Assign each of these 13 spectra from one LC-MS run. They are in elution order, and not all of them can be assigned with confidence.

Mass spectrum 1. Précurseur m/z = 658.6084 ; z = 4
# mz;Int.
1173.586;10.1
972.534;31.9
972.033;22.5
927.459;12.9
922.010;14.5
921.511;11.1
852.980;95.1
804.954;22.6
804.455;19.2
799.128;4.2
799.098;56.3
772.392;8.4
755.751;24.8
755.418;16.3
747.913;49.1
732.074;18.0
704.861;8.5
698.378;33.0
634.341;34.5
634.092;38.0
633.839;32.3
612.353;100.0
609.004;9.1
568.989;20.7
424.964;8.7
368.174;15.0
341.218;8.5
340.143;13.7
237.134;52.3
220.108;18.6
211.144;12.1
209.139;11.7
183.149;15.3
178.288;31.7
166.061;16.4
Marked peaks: 183.149 is internal PL-CO | 209.139 is a2 | 211.144 is internal PL | 220.108 is b4(2+) | 237.134 is b2 | 340.143 is internal HMA | 341.218 is y3 | 368.174 is b3 | 568.989 is y16(3+) | 612.353 is y11(2+) | 633.839 is y23(4+) | 634.092 is y23(4+)+i | 634.341 is y23(4+)+2i | 698.378 is y13(2+) | 704.861 is b13(2+) | 747.913 is y14(2+) | 755.418 is y21(3+) | 755.751 is y21(3+)+i | 772.392 is b7-H2O | 799.098 is y22(3+) | 804.455 is y15(2+) | 804.954 is y15(2+)+i | 852.980 is y16(2+) | 921.511 is y17(2+) | 922.010 is y17(2+)+i | 927.459 is b8 | 972.033 is y18(2+) | 972.534 is y18(2+)+i
Best hit: VHMAHITHPLVGDPVYGGRPRPPK (prob. 0.90)
Precursor error: +1.1 ppm
Explained intensity: 89%
Bonds covered: 12 of 23
From protein: Ribosomal large subunit pseudouridine synthase D (rluD, Q8X9F0)
Protein positions: 238-261
Neutral mass: 2630.404 Da

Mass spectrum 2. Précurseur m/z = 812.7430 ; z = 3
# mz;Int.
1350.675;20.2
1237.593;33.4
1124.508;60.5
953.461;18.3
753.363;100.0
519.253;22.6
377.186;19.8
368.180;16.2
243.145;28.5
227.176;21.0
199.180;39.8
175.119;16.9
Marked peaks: 175.119 is y1 | 199.180 is a2 | 227.176 is b2 | 243.145 is internal NK | 368.180 is y7-H2O(2+) | 377.186 is y7(2+) | 519.253 is y5 | 753.363 is y7 | 1124.508 is y11 | 1237.593 is y12 | 1350.675 is y13
Best hit: ILNKPM[Oxidation]NMQLLGDAQPHTGGER (prob. 0.55); ILNKPMNM[Oxidation]QLLGDAQPHTGGER (prob. 0.35)
These differ only in where the modification sits.
From protein: ATP-dependent RNA helicase DeaD (deaD, Q8XA87)
Protein positions: 550-571
Neutral mass: 2435.207 Da

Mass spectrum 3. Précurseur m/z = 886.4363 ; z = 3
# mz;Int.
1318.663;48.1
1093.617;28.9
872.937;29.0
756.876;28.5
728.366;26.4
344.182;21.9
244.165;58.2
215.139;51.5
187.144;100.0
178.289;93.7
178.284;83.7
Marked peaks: 187.144 is a2 | 215.139 is b2 | 244.165 is y2 | 344.182 is b3 | 1093.617 is y9
Best hit: TIEAAEGPYGEEGM[Oxidation]IVQQFHPLPK (prob. 0.60); other (prob. 0.40)
Neutral mass: 2656.287 Da

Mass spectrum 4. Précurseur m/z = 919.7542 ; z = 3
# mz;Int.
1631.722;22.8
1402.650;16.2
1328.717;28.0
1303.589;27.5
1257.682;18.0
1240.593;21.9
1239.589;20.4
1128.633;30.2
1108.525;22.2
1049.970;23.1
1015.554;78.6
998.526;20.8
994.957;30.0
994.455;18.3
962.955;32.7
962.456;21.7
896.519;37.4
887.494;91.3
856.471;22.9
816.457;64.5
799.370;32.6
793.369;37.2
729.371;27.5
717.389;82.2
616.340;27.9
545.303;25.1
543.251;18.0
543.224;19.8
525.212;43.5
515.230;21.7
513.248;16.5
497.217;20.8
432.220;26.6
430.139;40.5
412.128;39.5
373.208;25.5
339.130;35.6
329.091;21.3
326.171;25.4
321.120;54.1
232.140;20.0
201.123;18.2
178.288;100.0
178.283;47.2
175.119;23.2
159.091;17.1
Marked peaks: 175.119 is y1 | 326.171 is internal PLD | 329.091 is b3 | 412.128 is b4-H2O | 430.139 is b4 | 515.230 is a5 | 525.212 is b5-H2O | 543.224 is b5 | 729.371 is y6-CH4SO | 793.369 is y6 | 962.456 is y18-CH4SO(2+) | 962.955 is y18-CH4SO(2+)+i | 994.455 is y18(2+) | 994.957 is y18(2+)+i | 1049.970 is y19-NH3(2+) | 1239.589 is y12-CH4SO | 1240.593 is y12-CH4SO+i | 1303.589 is y12 | 1402.650 is y13
Best hit: [Gln->pyro-Glu]-QGC[Carbamidomethyl]TIVQPLDMEVGAGTSHPM[Oxidation]TC[Carbamidomethyl]LR (prob. 0.90)
Precursor error: +0.6 ppm
Explained intensity: 34%
Bonds covered: 8 of 24
From protein: Glycine--tRNA ligase alpha subunit (glyQ, P67026)
Protein positions: 23-47
Neutral mass: 2756.241 Da

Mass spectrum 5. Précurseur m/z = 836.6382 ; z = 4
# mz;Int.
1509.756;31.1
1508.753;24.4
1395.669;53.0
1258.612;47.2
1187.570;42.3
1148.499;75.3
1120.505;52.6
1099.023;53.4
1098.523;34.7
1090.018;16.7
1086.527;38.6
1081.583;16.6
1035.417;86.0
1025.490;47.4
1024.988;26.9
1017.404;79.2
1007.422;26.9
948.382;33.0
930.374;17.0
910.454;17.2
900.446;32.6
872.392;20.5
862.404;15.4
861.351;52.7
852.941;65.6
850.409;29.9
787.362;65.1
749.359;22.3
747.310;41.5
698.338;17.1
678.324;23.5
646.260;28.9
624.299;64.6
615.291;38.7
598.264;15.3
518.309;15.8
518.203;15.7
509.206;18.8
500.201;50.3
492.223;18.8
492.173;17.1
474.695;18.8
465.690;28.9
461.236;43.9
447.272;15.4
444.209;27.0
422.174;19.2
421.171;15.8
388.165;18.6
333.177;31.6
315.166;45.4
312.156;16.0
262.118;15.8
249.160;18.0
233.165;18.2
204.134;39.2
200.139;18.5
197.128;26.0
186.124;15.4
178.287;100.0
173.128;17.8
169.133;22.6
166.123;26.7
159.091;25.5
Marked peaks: 159.091 is W immonium | 169.133 is internal PV-CO | 186.124 is y2-H2O | 197.128 is internal PV | 204.134 is y2 | 262.118 is internal FN | 312.156 is internal DPV | 315.166 is y3-H2O | 333.177 is y3 | 421.171 is internal YQE | 422.174 is b7-H2O(2+) | 444.209 is y4-NH3 | 447.272 is internal PVLH | 461.236 is y4 | 465.690 is b8-H2O(2+) | 474.695 is b8(2+) | 492.173 is internal FNDD | 509.206 is b9-H2O(2+) | 518.203 is b4 | 518.309 is internal PVLHA | 624.299 is y5 | 646.260 is b5 | 698.338 is y11(2+) | 747.310 is b6 | 787.362 is y6 | 852.941 is y14(2+) | 861.351 is b7 | 900.446 is y7 | 910.454 is y15(2+) | 930.374 is b8-H2O | 948.382 is b8 | 1007.422 is a9 | 1017.404 is b9-H2O | 1024.988 is y17(2+) | 1025.490 is y17(2+)+i | 1035.417 is b9 | 1086.527 is y8 | 1090.018 is y18-NH3(2+) | 1098.523 is y18(2+) | 1099.023 is y18(2+)+i | 1120.505 is b20-H2O(2+) | 1148.499 is b10 | 1187.570 is y9 | 1258.612 is y10 | 1395.669 is y11 | 1508.753 is y12 | 1509.756 is y12+i
Best hit: MDRDQTNSSLFNDDPVLHATWLYYQEGK (prob. 0.99)
Precursor error: -0.4 ppm
Explained intensity: 78%
Bonds covered: 21 of 27
From protein: Uncharacterized transcriptional regulator YjhU (yjhU, P39356)
Protein positions: 1-28
Neutral mass: 3342.524 Da

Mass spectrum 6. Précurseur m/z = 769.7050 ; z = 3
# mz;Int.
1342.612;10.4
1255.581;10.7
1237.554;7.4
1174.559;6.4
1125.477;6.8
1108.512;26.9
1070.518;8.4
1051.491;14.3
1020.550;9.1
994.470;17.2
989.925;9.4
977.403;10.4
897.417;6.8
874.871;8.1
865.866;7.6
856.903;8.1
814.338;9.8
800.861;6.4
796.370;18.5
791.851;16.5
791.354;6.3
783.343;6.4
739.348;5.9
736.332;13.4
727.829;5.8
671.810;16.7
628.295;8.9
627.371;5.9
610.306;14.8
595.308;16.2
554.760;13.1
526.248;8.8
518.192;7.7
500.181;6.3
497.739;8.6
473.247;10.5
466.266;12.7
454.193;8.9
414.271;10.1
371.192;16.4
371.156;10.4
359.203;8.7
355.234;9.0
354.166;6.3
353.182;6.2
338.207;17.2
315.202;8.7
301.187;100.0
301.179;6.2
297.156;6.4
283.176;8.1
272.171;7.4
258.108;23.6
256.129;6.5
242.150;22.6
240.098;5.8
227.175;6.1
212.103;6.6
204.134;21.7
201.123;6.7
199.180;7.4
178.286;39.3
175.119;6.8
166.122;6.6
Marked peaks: 175.119 is y1 | 199.180 is internal LL-CO | 212.103 is internal GGP | 227.175 is internal LL | 240.098 is internal QE-H2O | 242.150 is internal LQ | 256.129 is internal GPT | 258.108 is internal QE | 272.171 is y2 | 338.207 is b3 | 353.182 is internal LQE-H2O | 355.234 is internal LLQ | 359.203 is y3 | 371.192 is internal LQE | 466.266 is b4 | 473.247 is y4 | 497.739 is y9(2+) | 526.248 is y10(2+) | 554.760 is y11(2+) | 595.308 is b5 | 610.306 is y5 | 628.295 is y12(2+) | 671.810 is y13(2+) | 736.332 is y14(2+) | 739.348 is y6 | 791.354 is y15-H2O(2+) | 791.851 is y15-NH3(2+) | 796.370 is y7 | 856.903 is y16(2+) | 897.417 is y8 | 994.470 is y9 | 1051.491 is y10 | 1108.512 is y11 | 1255.581 is y12 | 1342.612 is y13
Best hit: [Gln->pyro-Glu]-QLLQELQESFGGPTGEHNSPR (prob. 0.99)
Precursor error: +0.2 ppm
Explained intensity: 53%
Bonds covered: 17 of 20
From protein: Chaperone protein DnaJ (dnaJ, Q8XA65)
Protein positions: 339-359
Neutral mass: 2306.093 Da

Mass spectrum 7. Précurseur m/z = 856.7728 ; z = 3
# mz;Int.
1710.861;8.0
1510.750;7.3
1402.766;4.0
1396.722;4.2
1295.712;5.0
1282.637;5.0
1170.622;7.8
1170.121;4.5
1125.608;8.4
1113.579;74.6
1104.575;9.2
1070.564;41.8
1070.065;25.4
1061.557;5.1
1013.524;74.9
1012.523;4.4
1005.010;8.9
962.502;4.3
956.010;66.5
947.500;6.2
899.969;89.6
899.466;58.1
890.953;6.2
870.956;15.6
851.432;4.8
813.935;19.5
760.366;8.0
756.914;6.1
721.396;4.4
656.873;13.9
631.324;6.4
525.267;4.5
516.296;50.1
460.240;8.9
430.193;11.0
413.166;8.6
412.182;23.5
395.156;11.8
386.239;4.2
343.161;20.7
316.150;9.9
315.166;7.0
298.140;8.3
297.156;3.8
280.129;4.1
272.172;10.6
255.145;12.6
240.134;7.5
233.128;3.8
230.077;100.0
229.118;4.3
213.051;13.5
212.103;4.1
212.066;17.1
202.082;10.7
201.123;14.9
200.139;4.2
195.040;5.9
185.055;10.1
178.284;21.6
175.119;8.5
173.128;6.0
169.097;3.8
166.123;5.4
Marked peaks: 173.128 is internal IS-CO | 175.119 is y1 | 201.123 is internal IS | 202.082 is a2 | 212.066 is b2-H2O | 213.051 is b2-NH3 | 229.118 is internal LD | 230.077 is b2 | 255.145 is y2-NH3 | 272.172 is y2 | 298.140 is internal SLD-H2O | 315.166 is a3 | 316.150 is internal SLD | 343.161 is b3 | 412.182 is b4-H2O | 413.166 is b4-NH3 | 430.193 is b4 | 516.296 is y4 | 525.267 is b5-H2O | 631.324 is y5 | 656.873 is y11(2+) | 721.396 is y12(2+) | 756.914 is y13(2+) | 760.366 is y6 | 813.935 is y14(2+) | 870.956 is y15(2+) | 890.953 is y16-NH3(2+) | 899.466 is y16(2+) | 899.969 is y16(2+)+i | 947.500 is y17-NH3(2+) | 956.010 is y17(2+) | 1005.010 is y18-NH3(2+) | 1012.523 is y8-NH3 | 1013.524 is y18(2+) | 1061.557 is y19-NH3(2+) | 1070.065 is y19(2+) | 1070.564 is y19(2+)+i | 1104.575 is y20-H2O(2+) | 1113.579 is y20(2+) | 1125.608 is y9-NH3 | 1170.121 is y21(2+) | 1170.622 is y21(2+)+i | 1295.712 is y11-NH3
Best hit: DNISLDLGNNAEAVILREDMLPR (prob. 0.99)
Precursor error: -1.9 ppm
Explained intensity: 87%
Bonds covered: 16 of 22
From protein: Transcription termination/antitermination protein NusA (nusA, P0AFF8)
Protein positions: 148-170
Neutral mass: 2567.297 Da

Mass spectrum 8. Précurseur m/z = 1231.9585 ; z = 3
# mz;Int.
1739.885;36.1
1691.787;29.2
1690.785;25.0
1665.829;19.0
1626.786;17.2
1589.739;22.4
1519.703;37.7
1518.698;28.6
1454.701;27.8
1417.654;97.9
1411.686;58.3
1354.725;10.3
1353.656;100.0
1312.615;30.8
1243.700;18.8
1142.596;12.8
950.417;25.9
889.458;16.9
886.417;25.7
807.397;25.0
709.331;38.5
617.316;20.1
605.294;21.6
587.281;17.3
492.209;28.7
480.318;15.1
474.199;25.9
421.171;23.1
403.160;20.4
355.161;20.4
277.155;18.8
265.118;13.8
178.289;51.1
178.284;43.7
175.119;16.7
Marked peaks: 175.119 is y1 | 265.118 is a2 | 355.161 is internal PEQ | 403.160 is b3-H2O | 421.171 is b3 | 474.199 is b4-H2O | 480.318 is internal PGVLL | 492.209 is b4 | 587.281 is b5-H2O | 605.294 is b5 | 617.316 is y5 | 709.331 is y12(2+) | 886.417 is y8-CH4SO | 889.458 is b16(2+) | 950.417 is y8 | 1312.615 is b11 | 1353.656 is y12-CH4SO | 1411.686 is b12 | 1417.654 is y12 | 1454.701 is y13-CH4SO | 1518.698 is y13 | 1519.703 is y13+i | 1589.739 is y14 | 1626.786 is y15-CH4SO | 1690.785 is y15 | 1691.787 is y15+i
Best hit: EYQAIEQLAEHVPGVLLLTATPEQLGM[Oxidation]ESHFAR (prob. 0.90)
Precursor error: +0.8 ppm
Explained intensity: 77%
Bonds covered: 13 of 32
From protein: RNA polymerase-associated protein RapA (rapA, P60241)
Protein positions: 295-327
Neutral mass: 3692.854 Da

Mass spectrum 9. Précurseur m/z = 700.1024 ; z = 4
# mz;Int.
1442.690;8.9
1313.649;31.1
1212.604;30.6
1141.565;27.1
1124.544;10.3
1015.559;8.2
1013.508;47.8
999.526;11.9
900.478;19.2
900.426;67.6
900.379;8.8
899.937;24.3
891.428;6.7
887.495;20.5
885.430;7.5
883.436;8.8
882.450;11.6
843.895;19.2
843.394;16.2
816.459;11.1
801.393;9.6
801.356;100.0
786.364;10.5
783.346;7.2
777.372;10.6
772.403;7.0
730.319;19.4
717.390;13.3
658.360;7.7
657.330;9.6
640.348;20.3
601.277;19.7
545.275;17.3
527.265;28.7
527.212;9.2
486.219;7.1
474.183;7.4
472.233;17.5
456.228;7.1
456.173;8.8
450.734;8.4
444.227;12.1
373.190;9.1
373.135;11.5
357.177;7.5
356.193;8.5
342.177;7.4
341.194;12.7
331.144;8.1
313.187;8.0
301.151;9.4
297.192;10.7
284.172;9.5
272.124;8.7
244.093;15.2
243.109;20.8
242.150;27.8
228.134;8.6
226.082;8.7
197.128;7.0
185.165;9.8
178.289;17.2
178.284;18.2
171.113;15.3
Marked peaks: 171.113 is b2 | 228.134 is internal IN | 242.150 is b3 | 243.109 is internal NQ | 244.093 is internal DQ | 284.172 is y2 | 301.151 is internal TAQ | 313.187 is internal AQL | 331.144 is internal GAMA | 341.194 is y3 | 342.177 is internal NQV | 356.193 is internal INQ | 357.177 is internal IDQ | 373.135 is internal DQE | 373.190 is b4 | 444.227 is b5 | 472.233 is y4 | 474.183 is internal DQET | 486.219 is internal IDQE | 527.265 is b6-H2O | 545.275 is b6 | 601.277 is y5 | 640.348 is b7-H2O | 657.330 is y12(2+) | 658.360 is b7 | 730.319 is y6 | 772.403 is b8 | 777.372 is y14-NH3(2+) | 783.346 is y7-H2O | 801.356 is y7 | 843.394 is y15(2+) | 843.895 is y15(2+)+i | 882.450 is b9-H2O | 883.436 is b9-NH3 | 891.428 is y16-NH3(2+) | 899.937 is y16(2+) | 900.426 is y8 | 999.526 is b10 | 1013.508 is y9 | 1124.544 is y10-NH3 | 1141.565 is y10 | 1212.604 is y11 | 1313.649 is y12 | 1442.690 is y13
Best hit: LGAMATINQVIDQETAQLVAEEMGHK (prob. 0.99)
Precursor error: +0.7 ppm
Explained intensity: 78%
Bonds covered: 21 of 25
From protein: Translation initiation factor IF-2 (infB, P0A706)
Protein positions: 339-364
Neutral mass: 2796.380 Da

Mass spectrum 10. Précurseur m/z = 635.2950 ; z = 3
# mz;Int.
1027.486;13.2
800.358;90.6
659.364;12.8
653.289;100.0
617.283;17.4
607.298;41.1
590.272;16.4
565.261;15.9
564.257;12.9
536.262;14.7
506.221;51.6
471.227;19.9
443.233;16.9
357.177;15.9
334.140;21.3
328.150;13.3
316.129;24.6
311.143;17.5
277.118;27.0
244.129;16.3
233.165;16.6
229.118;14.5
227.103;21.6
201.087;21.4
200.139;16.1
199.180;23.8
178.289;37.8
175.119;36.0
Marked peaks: 175.119 is y1 | 201.087 is b2 | 244.129 is a3 | 277.118 is internal FE | 357.177 is internal ENL | 506.221 is y4 | 653.289 is y5 | 800.358 is y6 | 1027.486 is y8
Best hit: EAAESLFENLFFSEDR (prob. 0.90)
Precursor error: -0.2 ppm
Explained intensity: 50%
Bonds covered: 6 of 15
From protein: DNA-directed RNA polymerase subunit beta (rpoB, P0A8V4)
Protein positions: 379-394
Neutral mass: 1902.863 Da

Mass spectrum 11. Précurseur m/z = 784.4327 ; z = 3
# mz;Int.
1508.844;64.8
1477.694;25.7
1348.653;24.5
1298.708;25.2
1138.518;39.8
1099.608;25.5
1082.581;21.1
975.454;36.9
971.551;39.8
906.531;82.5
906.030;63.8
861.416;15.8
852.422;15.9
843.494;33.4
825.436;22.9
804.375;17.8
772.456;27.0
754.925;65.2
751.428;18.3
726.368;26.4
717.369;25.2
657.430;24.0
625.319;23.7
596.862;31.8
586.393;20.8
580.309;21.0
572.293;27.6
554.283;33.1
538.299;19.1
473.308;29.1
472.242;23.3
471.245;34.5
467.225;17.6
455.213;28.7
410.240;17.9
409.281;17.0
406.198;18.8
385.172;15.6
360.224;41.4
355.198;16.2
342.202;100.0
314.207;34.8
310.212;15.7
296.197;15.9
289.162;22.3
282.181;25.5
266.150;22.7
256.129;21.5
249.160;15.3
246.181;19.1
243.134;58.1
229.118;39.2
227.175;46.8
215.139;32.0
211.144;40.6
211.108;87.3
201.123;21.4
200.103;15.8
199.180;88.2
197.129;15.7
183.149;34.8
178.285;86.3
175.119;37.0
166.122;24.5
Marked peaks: 183.149 is internal PL-CO | 197.129 is internal VP | 199.180 is internal LL-CO | 200.103 is internal AQ | 201.123 is a2 | 211.108 is b2-H2O | 211.144 is internal PL | 215.139 is internal IE-CO | 227.175 is internal LL | 229.118 is b2 | 243.134 is internal IE | 246.181 is y2 | 282.181 is internal PLA | 310.212 is internal VPL | 314.207 is a3 | 342.202 is b3 | 360.224 is y3 | 410.240 is internal PLAQ | 471.245 is b4 | 473.308 is y4 | 538.299 is internal PLAQQ | 554.283 is b5-H2O | 572.293 is b5 | 586.393 is y5 | 625.319 is b6-H2O | 657.430 is y6 | 726.368 is b7-H2O | 754.925 is y14(2+) | 772.456 is y7 | 825.436 is b8-H2O | 843.494 is y8 | 971.551 is y9 | 1082.581 is y10-NH3 | 1099.608 is y10 | 1298.708 is y12 | 1508.844 is y14
Best hit: [Acetyl]-SVIETATVPLAQQQADALLNVK (prob. 0.99)
Precursor error: +0.8 ppm
Explained intensity: 62%
Bonds covered: 15 of 21
From protein: Oligopeptide transport ATP-binding protein OppD (oppD, P76027)
Protein positions: 2-23
Neutral mass: 2350.276 Da

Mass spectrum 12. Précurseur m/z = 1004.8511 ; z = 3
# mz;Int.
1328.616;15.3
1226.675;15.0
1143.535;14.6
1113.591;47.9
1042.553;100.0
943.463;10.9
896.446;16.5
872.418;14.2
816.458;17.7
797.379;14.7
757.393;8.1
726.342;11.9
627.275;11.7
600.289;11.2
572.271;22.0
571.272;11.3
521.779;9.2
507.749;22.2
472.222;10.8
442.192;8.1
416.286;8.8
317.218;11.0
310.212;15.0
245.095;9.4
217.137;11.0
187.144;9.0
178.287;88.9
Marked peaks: 245.095 is internal PM[Oxidation] | 317.218 is y3 | 416.286 is y4 | 442.192 is internal PETN | 472.222 is internal PM[Oxidation]LN | 521.779 is y10(2+) | 627.275 is internal PETNGQ | 816.458 is y8 | 1042.553 is y10 | 1113.591 is y11 | 1226.675 is y12 | 1328.616 is b13
Best hit: GQPM[Oxidation]LNTAIDAAEMILTLAPETNGQVAVK (prob. 0.85); other (prob. 0.15)
Precursor error: +0.2 ppm
Explained intensity: 48%
Bonds covered: 7 of 28
From protein: Respiratory nitrate reductase 1 alpha chain (narG, P09152)
Protein positions: 942-970
Neutral mass: 3011.531 Da

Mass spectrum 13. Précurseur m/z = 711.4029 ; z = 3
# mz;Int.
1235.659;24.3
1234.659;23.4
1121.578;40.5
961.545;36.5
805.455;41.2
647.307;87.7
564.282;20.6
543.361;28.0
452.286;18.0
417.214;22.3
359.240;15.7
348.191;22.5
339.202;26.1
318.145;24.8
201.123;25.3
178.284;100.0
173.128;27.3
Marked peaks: 173.128 is a2 | 201.123 is b2 | 339.202 is internal PGLA | 348.191 is b3 | 359.240 is y3 | 452.286 is internal PGLAI | 543.361 is y5 | 805.455 is y7 | 961.545 is y9 | 1121.578 is y10 | 1234.659 is y11 | 1235.659 is y11+i
Best hit: TVFVPGLAILC[Carbamidomethyl]GVFDALAIR (prob. 0.90)
Precursor error: +0.2 ppm
Explained intensity: 56%
Bonds covered: 8 of 19
From protein: Exopolyphosphatase (ppx, P0AFL8)
Protein positions: 269-288
Neutral mass: 2131.187 Da

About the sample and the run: The origin of the sample is Escherichia coli. Sample details: run type: fraction series; strain: K12; material: affinity pull-down eluate from cell lysate; genotype: SPA-tagged yacL; treatment: anti-FLAG pull-down, bait YacL; extract: sulfo-SDA crosslinked tryptic peptides, peptide size exclusion fraction; fraction: SEC fraction 07. Proteolysis was carried out with trypsin. Data acquired on Orbitrap Fusion Lumos.